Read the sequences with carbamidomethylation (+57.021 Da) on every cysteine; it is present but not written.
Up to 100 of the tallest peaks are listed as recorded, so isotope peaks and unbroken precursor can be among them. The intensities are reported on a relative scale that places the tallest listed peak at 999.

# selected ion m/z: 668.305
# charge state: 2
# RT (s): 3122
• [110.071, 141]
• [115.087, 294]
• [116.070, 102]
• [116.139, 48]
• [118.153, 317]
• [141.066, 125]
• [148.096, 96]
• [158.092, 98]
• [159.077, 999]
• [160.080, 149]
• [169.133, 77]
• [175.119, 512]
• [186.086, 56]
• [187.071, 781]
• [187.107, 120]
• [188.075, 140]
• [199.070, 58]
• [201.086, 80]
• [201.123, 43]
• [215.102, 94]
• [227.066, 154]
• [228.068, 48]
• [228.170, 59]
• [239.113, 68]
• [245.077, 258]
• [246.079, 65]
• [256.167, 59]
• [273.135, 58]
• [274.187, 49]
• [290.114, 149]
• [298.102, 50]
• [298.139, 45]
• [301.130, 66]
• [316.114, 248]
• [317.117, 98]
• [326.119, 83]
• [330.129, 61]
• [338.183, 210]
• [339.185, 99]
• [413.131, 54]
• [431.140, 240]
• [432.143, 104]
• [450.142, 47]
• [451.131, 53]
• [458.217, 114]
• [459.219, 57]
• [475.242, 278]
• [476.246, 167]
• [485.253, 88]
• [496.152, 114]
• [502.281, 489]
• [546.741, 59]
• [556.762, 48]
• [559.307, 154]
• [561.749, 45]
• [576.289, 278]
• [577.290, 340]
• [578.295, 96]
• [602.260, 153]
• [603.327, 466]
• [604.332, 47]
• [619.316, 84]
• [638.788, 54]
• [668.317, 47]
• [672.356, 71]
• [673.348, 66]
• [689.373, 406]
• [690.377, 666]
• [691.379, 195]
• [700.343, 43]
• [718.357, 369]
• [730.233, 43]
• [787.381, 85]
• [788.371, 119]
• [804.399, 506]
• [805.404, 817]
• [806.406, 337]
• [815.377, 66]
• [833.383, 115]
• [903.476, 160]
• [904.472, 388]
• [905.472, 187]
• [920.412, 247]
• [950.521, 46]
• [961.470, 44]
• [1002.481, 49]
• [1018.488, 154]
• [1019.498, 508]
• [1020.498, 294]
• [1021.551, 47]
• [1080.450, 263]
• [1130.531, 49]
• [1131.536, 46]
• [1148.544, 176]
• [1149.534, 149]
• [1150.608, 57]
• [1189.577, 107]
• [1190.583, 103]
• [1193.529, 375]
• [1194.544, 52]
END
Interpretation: [+28.0313]-NLCSDDTPMVR
P(correct): 0.90
Modified residues: dimethylation on the N-terminus | Calculated monoisotopic mass: 1334.5959 Da | Cleavages seen: 9 of 10 | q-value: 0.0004 | Source protein: Serine/threonine-protein phosphatase 2A 65 kDa regulatory subunit A alpha isoform (Ppp2r1a, Q76MZ3) | Protein's organism: Mus musculus | Neutral mass: 1334.595 Da | Order not shown by the fragments: P8-M9
Ions assigned:
- 175.119: y1
- 274.187: y2
- 502.281: y4
- 603.327: y5
- 718.357: y6
- 833.383: y7
- 920.412: y8
- 1080.450: y9
- 1193.529: y10
- 256.167: b2
- 158.092: y1-NH3
- 485.253: y4-NH3
- 700.343: y6-H2O
- 815.377: y7-H2O
- 115.087: a1
- 228.170: a2
- 604.332: y5 M+1

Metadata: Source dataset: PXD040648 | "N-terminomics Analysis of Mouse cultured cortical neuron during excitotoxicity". The sample comes from Mus musculus. Digest: trypsin. Instrument and fragmentation method: LTQ Orbitrap, HCD.